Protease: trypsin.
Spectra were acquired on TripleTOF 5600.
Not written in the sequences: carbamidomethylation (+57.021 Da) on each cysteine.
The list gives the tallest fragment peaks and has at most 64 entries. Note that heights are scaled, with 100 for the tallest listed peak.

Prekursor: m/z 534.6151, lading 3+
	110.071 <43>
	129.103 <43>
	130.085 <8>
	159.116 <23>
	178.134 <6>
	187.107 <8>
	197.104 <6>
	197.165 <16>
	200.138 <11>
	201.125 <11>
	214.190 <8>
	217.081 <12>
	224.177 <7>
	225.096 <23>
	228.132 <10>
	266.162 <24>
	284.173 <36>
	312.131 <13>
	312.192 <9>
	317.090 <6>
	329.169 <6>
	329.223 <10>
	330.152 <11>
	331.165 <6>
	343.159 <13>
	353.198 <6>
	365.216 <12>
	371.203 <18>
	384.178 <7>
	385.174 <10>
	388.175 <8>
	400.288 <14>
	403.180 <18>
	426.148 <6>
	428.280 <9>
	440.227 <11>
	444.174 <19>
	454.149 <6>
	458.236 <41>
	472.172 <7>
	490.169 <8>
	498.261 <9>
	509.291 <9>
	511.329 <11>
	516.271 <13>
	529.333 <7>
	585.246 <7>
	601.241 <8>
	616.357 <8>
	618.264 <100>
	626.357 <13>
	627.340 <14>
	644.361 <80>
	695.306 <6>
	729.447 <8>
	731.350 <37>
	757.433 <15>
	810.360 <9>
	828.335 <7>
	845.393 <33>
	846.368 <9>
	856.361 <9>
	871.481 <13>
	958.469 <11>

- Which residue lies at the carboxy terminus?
  Lysine, symbol K.

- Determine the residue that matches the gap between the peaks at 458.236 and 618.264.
  That is a gap of 160.028, so it matches cysteine (C) with carbamidomethylation (residue mass 160.031).

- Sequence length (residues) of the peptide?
  14 residues.

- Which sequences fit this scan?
  KISVTDINLCSSHK
Estimated confidence: near certain, 99%
Competing matches: nothing close

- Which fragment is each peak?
  110.07 [Imm-H], 129.10 [y1-H2O], 130.09 [y1-NH3], 187.11 [internal SV], 200.14 [internal IN-CO], 201.13 [internal IS], 214.19 [a2], 217.08 [internal TD], 224.18 [b2-H2O], 228.13 [internal IN], 266.16 [y2-H2O], 284.17 [y2], 312.13 [internal SSH], 312.19 [b3-NH3], 329.22 [b3], 343.16 [internal DIN], 353.20 [y3-H2O], 371.20 [y3], 400.29 [a4], 403.18 [internal SVTD], 428.28 [b4], 440.23 [y4-H2O], 458.24 [y4], 511.33 [b5-H2O], 529.33 [b5], 601.24 [y5-NH3], 618.26 [y5], 626.36 [b6-H2O], 627.34 [b6-NH3], 644.36 [b6], 729.45 [a7], 731.35 [y6], 757.43 [b7], 845.39 [y7], 871.48 [b8], 958.47 [y8]

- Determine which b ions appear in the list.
  b3, b4, b5, b6, b7 and b8.

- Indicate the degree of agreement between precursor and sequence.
  Calculated m/z: 534.6154; error: -0.5 ppm.